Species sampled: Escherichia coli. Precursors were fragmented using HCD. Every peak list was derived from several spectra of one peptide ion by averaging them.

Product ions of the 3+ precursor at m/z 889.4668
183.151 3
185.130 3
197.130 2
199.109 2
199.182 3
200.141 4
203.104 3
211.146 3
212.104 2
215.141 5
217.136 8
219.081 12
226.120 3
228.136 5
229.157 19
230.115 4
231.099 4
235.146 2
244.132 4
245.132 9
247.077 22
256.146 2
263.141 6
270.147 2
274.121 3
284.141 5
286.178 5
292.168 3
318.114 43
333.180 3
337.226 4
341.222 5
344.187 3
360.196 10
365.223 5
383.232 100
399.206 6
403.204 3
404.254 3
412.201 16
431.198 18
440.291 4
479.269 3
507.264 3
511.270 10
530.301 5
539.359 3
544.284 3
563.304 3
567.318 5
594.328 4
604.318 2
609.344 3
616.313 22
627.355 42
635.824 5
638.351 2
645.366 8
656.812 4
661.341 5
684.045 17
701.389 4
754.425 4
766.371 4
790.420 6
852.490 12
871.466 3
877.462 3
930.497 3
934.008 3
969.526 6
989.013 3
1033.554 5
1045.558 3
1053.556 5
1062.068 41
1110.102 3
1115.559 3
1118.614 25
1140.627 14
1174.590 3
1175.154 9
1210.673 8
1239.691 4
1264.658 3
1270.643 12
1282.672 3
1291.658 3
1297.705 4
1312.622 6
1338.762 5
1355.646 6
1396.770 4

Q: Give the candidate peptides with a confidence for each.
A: DMALIGQALIRDVPNEYSIYKEK, probability 99%

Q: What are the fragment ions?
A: 219.08 = a2, 247.08 = b2, 318.11 = b3, 403.20 = a4, 404.25 = y3, 431.20 = b4, 544.28 = b5, 567.32 = y4, 635.82 = y10(2+), 877.46 = y14(2+), 930.50 = y7, 934.01 = y15(2+), 969.53 = y16(2+), 1033.55 = y17(2+), 1053.56 = y18-NH3(2+), 1062.07 = y18(2+), 1110.10 = y19-NH3(2+), 1118.61 = y19(2+), 1175.15 = y20(2+), 1210.67 = y21(2+), 1270.64 = y10, 1297.71 = b12, 1396.77 = b13